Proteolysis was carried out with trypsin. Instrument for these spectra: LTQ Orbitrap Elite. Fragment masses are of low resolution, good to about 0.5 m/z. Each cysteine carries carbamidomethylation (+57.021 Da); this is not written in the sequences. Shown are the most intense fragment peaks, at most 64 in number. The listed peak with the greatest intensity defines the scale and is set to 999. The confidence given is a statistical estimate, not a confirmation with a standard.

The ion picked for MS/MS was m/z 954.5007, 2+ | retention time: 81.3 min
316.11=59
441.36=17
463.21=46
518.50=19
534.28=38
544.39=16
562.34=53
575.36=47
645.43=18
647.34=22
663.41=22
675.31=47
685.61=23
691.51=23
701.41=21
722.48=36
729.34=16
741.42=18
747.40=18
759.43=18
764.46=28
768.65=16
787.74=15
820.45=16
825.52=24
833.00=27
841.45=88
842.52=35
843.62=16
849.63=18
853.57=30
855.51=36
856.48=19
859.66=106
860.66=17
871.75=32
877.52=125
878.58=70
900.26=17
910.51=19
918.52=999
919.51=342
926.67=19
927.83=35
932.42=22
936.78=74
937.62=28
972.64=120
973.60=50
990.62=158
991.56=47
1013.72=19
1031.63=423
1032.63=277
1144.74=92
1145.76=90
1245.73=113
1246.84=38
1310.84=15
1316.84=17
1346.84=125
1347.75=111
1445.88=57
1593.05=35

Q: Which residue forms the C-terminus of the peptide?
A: That is lysine (K).

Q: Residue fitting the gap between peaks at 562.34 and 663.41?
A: Gap 101.07: threonine (T), residue mass 101.05.

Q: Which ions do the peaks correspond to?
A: {"575.36": "y6", "722.48": "y7", "918.52": "y9", "1031.63": "y10", "1144.74": "y11", "1245.73": "y12", "1346.84": "y13", "1445.88": "y14", "1593.05": "y15", "316.11": "b2", "463.21": "b3", "562.34": "b4", "663.41": "b5", "764.46": "b6", "877.52": "b7", "990.62": "b8", "859.66": "b7-H2O", "972.64": "b8-H2O", "534.28": "a4", "860.66": "b7-H2O M+1", "878.58": "b7 M+1", "919.51": "y9 M+1", "991.56": "b8 M+1", "1032.63": "y10 M+1", "1246.84": "y12 M+1", "1347.75": "y13 M+1"}

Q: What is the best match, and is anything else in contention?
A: {"WEFVTTLLPVFGGNEAK": 0.99}

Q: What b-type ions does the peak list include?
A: b2, b3, b4, b5, b6, b7 and b8.

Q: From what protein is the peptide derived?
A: Uncharacterized protein (Tb08.5H5.480, Q57UJ2), residues 1407 to 1423.

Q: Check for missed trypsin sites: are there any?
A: Count: 0.